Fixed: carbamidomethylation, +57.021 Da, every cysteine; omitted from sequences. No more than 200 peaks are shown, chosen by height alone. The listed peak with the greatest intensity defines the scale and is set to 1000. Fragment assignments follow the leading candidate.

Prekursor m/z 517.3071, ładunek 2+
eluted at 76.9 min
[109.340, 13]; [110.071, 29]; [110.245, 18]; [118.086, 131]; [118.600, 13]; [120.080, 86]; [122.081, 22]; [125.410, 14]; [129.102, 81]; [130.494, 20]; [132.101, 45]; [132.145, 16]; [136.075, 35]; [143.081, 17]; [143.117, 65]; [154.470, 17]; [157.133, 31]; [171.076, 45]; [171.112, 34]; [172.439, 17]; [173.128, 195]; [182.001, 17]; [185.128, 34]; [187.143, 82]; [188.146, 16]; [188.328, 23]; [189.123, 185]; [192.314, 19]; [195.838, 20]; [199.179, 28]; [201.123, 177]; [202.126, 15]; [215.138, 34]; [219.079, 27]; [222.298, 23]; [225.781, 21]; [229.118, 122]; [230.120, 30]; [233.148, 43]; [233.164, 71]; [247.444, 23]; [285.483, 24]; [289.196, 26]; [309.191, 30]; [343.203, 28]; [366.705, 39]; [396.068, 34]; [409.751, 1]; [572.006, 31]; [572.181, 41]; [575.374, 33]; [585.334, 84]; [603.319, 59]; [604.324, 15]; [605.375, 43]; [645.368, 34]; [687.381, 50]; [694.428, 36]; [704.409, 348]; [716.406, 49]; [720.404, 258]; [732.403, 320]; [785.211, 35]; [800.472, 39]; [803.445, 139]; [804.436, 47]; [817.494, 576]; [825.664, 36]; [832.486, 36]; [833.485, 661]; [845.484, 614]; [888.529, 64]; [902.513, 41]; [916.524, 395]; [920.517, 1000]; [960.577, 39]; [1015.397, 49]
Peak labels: 118.09 y1, 120.08 imm(F), 157.13 int IA-CO, 171.11 y2-H2O, 173.13 a2, 185.13 int IA, 189.12 y2, 201.12 b2, 202.13 b2 13C, 229.12 int ID, 230.12 int ID 13C, 366.71 b6(2+), 585.33 b5, 605.38 y5, 704.41 a6, 720.40 y6, 732.40 b6, 817.49 a7, 833.49 y7, 845.48 b7, 888.53 a8, 902.51 y8-H2O, 916.52 b8, 920.52 y8
Proposed peptide: LSIDRFIAV
Match probability: 0.50
Next best: ISIDRFLAV (confidence 0.50)
The sequence fits with Ile and with Leu.
Observed mass: 1032.600 Da

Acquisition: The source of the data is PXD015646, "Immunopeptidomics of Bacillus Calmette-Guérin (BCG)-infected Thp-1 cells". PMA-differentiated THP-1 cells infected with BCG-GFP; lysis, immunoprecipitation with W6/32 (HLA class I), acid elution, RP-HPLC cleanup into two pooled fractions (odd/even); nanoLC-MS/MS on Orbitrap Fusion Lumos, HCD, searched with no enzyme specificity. Digestion protocol: none (no protease). The spectra were recorded on Orbitrap Fusion Lumos.